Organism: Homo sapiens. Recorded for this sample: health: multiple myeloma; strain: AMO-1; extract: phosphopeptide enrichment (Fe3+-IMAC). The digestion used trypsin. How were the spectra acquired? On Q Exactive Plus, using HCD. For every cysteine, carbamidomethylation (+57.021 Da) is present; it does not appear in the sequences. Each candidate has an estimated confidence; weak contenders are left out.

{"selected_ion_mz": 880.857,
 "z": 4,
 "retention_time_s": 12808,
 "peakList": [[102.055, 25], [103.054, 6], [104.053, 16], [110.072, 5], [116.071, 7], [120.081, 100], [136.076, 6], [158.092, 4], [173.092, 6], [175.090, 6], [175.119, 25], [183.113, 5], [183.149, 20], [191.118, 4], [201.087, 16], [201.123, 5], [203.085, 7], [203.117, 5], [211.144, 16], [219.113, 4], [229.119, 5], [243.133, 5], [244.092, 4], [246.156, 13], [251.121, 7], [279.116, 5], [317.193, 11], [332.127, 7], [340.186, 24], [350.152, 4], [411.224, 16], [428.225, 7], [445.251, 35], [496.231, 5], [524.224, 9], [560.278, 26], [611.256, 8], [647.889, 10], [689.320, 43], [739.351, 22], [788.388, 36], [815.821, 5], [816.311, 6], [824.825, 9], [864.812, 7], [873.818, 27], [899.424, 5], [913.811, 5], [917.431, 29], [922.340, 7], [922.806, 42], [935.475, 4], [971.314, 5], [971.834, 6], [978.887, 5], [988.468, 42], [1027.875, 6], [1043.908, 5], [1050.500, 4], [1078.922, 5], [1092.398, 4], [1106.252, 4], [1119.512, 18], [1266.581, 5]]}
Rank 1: (-17.03)-QQFHSKPVDS(+79.97)DS(+79.97)DDDPLEAFMAEVEDQAAR
Certainty: confident
Not ruled out: none close
Calculated mass: 3519.3851 Da
Matched intensity: 91%
Source protein: ATP-dependent RNA helicase DDX42 (DDX42, Q86XP3)
Species: Homo sapiens
Observed mass: 3519.399 Da
Fragment matches:
102.06 → imm(E)
104.05 → imm(M)
110.07 → imm(H)
120.08 → imm(F)
158.09 → y1-NH3
173.09 → int(EA-CO)
175.09 → int(MA-CO)
175.12 → y1
183.15 → int(PL-CO)
191.12 → int(AF-CO)
201.09 → int(EA)
201.12 → int(EV-CO)
203.09 → int(MA)
211.14 → int(PL)
219.11 → int(AF)
229.12 → int(EV)
243.13 → int(LE)
244.09 → int(DQ)
246.16 → y2
251.12 → int(FM-CO)
279.12 → int(FM)
317.19 → y3
332.13 → int(MAE)
340.19 → int(PLE)
350.15 → int(AFM)
411.22 → int(PLEA)
428.23 → y4-NH3
445.25 → y4
496.23 → a4
524.22 → b4
560.28 → y5
611.26 → b5
647.89 → b16+++
689.32 → y6
739.35 → b6
788.39 → y7
816.31 → b14-H3PO4++
873.82 → b15-H3PO4++
899.42 → y8-H2O
917.43 → y8
922.34 → b16-H3PO4++
922.81 → b15++
935.48 → b8
978.89 → b17-H3PO4++
988.47 → y9
1027.88 → b17++
1050.50 → b9
1078.92 → b19-H3PO4++
1092.40 → b18++
1119.51 → y10
1266.58 → y11